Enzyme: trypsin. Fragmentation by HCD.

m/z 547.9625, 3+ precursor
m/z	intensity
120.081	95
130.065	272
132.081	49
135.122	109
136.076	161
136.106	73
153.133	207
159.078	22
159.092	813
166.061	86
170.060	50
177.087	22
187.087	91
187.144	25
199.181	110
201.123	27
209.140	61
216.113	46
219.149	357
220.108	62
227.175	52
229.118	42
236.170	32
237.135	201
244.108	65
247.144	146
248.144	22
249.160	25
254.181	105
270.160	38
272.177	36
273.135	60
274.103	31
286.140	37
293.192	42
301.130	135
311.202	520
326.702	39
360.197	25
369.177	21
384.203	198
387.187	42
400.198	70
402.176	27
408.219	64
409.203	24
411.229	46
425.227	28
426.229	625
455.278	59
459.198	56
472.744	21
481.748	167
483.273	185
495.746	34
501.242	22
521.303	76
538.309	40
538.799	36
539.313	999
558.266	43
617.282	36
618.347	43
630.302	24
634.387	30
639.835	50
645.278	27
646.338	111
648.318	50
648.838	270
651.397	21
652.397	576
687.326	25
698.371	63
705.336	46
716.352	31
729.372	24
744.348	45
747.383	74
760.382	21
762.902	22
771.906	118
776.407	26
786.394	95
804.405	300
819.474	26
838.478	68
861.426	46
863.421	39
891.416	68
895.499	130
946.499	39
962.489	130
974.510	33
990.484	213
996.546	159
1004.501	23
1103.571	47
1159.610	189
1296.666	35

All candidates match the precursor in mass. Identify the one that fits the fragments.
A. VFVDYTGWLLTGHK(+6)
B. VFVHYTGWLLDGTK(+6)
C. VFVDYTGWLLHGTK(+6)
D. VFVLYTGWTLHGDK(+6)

B, which is VFVHYTGWLLDGTK(+6). A count of matched b and y ions gives 6 for A, 24 for B, 8 for C and 6 for D.

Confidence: very high
Assignments: 120.081 imm. F, 135.122 y1-H2O, 136.076 imm. Y, 136.106 y1-NH3, 153.133 y1, 159.078 internal-TG, 159.092 imm. W, 199.181 internal-LL-CO, 201.123 internal-LD-CO, 209.140 internal-VH-CO, 216.113 internal-GW-CO, 219.149 a2, 227.175 internal-LL, 229.118 internal-LD, 236.170 y2-H2O, 237.135 internal-VH, 244.108 internal-GW, 247.144 b2, 248.144 b2 iso1, 254.181 y2, 270.160 y5++, 273.135 internal-HY-CO, 274.103 internal-DGT, 286.140 internal-LDG, 293.192 y3-H2O, 301.130 internal-HY, 311.202 y3, 326.702 y6++, 384.203 internal-FVH, 387.187 internal-LDGT, 400.198 internal-VHY, 402.176 internal-HYT, 408.219 y4-H2O, 409.203 y4-NH3, 411.229 y7-NH3++, 426.229 y4, 455.278 a4, 459.198 internal-HYTG, 483.273 b4, 495.746 b8++, 501.242 internal-VHYT, 521.303 y5-H2O, 539.313 y5, 618.347 a5, 634.387 y6-H2O, 639.835 y11-H2O++, 646.338 b5, 648.838 y11++, 652.397 y6, 698.371 y12++, 729.372 b6-H2O, 747.383 b6, 762.902 y13-H2O++, 771.906 y13++, 776.407 a7, 786.394 b7-H2O, 804.405 b7, 838.478 y7, 895.499 y8, 962.489 a8, 990.484 b8, 996.546 y9, 1103.571 b9, 1159.610 y10, 1296.666 y11